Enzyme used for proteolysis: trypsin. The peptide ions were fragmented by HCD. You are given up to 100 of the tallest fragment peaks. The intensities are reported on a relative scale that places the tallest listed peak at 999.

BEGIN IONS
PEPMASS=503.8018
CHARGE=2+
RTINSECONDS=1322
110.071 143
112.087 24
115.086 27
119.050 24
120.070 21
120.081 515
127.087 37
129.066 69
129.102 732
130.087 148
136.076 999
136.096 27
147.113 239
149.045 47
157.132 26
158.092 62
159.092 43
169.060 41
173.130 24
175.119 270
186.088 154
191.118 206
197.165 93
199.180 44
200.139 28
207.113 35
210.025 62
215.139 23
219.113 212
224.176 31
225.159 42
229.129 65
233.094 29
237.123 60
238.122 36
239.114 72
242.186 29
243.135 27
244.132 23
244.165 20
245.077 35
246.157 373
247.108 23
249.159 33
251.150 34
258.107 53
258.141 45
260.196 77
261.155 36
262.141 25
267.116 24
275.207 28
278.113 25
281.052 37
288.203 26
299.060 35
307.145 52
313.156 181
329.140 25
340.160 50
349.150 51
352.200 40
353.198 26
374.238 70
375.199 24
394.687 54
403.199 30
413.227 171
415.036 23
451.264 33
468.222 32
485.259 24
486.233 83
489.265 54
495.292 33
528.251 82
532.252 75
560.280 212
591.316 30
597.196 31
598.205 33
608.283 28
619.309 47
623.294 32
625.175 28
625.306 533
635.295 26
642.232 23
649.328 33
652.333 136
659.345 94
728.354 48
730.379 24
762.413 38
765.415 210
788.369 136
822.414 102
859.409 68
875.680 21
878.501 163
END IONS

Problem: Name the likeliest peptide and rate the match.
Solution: KLLYDNLK - almost certain, 99%

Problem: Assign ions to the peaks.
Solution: 129.102 y1-H2O, 130.087 y1-NH3, 136.076 immonium Y, 147.113 y1, 224.176 b2-H2O, 225.159 b2-NH3, 242.186 b2, 260.196 y2, 374.238 y3, 489.265 y4, 495.292 p-NH3++, 635.295 y5-NH3, 652.333 y5, 730.379 b6-NH3, 765.415 y6, 878.501 y7